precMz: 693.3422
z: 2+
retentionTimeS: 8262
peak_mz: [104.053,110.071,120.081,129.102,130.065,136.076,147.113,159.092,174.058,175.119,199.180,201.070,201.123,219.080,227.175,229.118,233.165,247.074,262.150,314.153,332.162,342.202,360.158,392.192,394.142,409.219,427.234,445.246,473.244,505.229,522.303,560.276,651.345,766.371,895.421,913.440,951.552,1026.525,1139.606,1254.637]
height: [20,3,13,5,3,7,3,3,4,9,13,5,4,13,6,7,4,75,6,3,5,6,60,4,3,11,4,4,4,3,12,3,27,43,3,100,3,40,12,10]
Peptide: MDLLFDEIFSR, secure
PTMs: none | Theoretical neutral mass: 1384.6697 Da | Precursor mass error: +0.1 ppm | Bond coverage: 10 of 10 | Neutral mass: 1384.670 Da | Order taken from the database: none
Peaks accounted for:
104.05: immonium M
120.08: immonium F
175.12: y1
199.18: int(LL-CO)
201.12: int(DL-CO)
219.08: a2
227.18: int(LL)
229.12: int(DL)
247.07: b2
262.15: y2
332.16: a3
342.20: int(DLL)
360.16: b3
392.19: y3-NH3
409.22: y3
445.25: a4
473.24: b4
505.23: int(LFDE)
522.30: y4
651.35: y5
766.37: y6
913.44: y7
1026.53: y8
1139.61: y9
1254.64: y10

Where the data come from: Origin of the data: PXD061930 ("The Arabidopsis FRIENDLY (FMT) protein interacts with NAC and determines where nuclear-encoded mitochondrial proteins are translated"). The sample comes from Arabidopsis thaliana. Sample details: material: seedlings; time: 8 days growth, 6 h biotin labelling; medium: liquid medium; extract: streptavidin-purified biotinylated proteins, on-bead trypsin digest. Proteins were cut into peptides with trypsin. The experiment used Q Exactive Plus as its mass spectrometer.